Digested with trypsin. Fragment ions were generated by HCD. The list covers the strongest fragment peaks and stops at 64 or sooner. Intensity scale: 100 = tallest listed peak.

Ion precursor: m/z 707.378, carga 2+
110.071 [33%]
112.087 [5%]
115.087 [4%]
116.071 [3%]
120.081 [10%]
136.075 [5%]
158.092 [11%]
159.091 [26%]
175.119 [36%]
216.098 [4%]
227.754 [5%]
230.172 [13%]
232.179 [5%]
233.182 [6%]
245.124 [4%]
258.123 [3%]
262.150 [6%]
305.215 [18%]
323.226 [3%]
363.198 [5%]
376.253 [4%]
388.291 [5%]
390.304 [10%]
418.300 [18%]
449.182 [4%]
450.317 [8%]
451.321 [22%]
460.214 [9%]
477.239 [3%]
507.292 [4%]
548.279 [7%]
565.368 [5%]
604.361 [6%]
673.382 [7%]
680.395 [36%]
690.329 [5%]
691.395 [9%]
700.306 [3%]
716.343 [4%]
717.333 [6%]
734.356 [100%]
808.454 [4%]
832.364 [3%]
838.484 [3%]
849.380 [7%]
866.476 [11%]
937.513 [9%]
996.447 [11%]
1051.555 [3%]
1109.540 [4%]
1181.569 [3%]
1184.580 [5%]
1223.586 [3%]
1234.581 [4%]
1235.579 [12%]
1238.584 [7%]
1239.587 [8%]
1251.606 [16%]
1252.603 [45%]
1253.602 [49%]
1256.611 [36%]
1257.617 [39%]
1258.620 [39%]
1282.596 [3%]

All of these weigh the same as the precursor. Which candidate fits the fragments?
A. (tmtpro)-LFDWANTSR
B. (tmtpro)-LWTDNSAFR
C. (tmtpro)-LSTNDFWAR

Answer: A
Count of matched b and y ions: 14 for A, 3 for B and 3 for C.

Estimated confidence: firm, 99%
Fragment matches:
- y1, 175.12
- y2, 262.15
- y3, 363.20
- y4, 477.24
- y5, 548.28
- y6, 734.36
- y7, 849.38
- y8, 996.45
- b1, 418.30
- b2, 565.37
- b3, 680.40
- b4, 866.48
- b5, 937.51
- b6, 1051.56
- y1-NH3, 158.09
- y2-NH3, 245.12
- y4-NH3, 460.21
- y6-H2O, 716.34
- y6-NH3, 717.33
- y7-NH3, 832.36
- a1, 390.30
- int(NT), 216.10
- int(WA), 258.12
- int(FDW), 449.18
- imm. R-NH3, 112.09
- imm. F, 120.08
- imm. W, 159.09
- intact tag, 305.22